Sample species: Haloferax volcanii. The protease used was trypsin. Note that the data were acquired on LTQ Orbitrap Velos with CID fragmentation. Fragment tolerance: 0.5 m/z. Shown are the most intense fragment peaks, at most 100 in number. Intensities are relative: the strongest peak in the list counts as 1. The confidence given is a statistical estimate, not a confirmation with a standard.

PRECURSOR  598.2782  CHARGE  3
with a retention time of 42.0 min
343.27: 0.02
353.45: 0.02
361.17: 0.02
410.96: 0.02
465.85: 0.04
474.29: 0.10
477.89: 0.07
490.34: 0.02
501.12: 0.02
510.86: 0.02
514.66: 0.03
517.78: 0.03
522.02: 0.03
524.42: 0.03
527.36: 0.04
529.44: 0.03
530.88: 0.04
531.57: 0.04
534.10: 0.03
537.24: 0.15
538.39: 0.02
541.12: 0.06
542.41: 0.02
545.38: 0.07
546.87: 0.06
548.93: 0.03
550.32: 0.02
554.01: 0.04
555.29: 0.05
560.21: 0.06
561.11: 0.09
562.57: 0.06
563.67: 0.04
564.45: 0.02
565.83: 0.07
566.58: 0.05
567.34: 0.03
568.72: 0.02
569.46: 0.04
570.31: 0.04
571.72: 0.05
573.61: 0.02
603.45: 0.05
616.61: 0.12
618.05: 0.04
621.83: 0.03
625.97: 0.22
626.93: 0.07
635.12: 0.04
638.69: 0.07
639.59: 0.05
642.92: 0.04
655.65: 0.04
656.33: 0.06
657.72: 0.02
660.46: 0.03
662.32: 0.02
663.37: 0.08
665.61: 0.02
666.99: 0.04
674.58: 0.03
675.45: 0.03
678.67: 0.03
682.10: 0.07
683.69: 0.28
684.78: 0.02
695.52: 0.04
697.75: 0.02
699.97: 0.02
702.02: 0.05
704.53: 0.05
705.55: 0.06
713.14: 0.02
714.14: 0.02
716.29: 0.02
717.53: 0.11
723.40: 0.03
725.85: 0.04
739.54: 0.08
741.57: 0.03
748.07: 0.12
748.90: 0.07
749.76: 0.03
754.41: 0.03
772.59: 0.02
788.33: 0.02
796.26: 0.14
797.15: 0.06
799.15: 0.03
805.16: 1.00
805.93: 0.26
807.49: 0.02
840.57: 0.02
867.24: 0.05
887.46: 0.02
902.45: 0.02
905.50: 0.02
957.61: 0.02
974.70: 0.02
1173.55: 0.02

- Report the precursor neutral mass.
  1791.813 Da = 3 × (m/z − 1.00728).

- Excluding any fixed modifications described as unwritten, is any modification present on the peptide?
  The answer is no.

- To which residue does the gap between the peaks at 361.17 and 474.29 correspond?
  The step is 113.12; leucine or isoleucine (L/I) has residue mass 113.08 and matches it.

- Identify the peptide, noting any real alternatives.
    ALNEDGRMSDTELGER 0.99

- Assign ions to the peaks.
  361.17	y3
474.29	y4
603.45	y5
625.97	y11²⁺
683.69	y12²⁺
748.07	y13²⁺
805.16	y14²⁺
537.24	y14³⁺
887.46	b8
796.26	y14-H2O²⁺ or y14-NH3²⁺

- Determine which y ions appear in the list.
  y3, y4, y5, y11, y12, y13 and y14.

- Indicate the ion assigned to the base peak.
  m/z 805.16: y14²⁺, the last 14 residues (NEDGRMSDTELGER), charge 2+.

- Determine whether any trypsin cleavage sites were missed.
  Missed cleavage count: 1; located after R7.

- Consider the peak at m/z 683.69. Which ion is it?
  At m/z 683.69 the ion is y12²⁺, which denotes the last 12 residues (DGRMSDTELGER), charge 2+.